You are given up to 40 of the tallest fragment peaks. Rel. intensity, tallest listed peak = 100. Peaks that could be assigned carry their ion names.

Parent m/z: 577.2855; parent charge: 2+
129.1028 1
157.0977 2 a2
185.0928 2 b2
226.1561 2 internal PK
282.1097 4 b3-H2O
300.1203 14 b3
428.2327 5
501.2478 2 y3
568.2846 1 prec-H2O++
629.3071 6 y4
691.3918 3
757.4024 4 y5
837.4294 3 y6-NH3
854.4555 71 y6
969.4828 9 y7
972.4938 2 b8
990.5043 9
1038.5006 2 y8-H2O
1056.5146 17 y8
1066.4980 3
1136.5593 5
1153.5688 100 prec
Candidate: PSDPKQYRY
Posterior probability: 99%
Other candidates: -
Monoisotopic mass: 1152.5564 Da; Precursor mass error: +0.1 ppm; Share of listed intensity explained: 90%; Backbone bonds with an ion: 7 of 8; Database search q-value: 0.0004; Residues whose order the peaks leave open: Y7-R8

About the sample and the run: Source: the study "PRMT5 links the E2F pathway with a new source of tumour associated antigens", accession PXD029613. Taxon: Homo sapiens. Sample details: strain: HCT116; material: colon cancer cells. Proteolytic digestion was not part of the sample preparation. The instrument used was Orbitrap Fusion Lumos.